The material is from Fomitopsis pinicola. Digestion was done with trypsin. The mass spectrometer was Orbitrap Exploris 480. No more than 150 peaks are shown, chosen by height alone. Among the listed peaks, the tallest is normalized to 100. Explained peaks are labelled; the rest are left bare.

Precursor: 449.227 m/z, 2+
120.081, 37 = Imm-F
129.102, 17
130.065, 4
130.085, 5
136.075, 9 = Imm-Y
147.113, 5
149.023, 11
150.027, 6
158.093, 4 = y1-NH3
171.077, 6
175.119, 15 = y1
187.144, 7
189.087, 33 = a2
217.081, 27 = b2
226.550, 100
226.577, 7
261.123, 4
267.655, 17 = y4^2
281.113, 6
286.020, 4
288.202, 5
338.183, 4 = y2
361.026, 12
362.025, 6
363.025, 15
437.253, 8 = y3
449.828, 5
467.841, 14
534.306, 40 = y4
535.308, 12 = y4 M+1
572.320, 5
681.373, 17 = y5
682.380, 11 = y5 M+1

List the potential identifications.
{"SEFPVYR": "99%"}

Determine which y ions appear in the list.
y1, y2, y3, y4 and y5.

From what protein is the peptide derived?
Nucleoporin (DAEQUDRAFT_749148, A0A165T1R2, Daedalea quercina), residues 1314 to 1320 (other genes whose proteins hold it: 1).

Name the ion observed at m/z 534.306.
The peak at m/z 534.306 comes from y4, that is, the last 4 residues (PVYR), charge 1+.

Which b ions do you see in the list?
b2.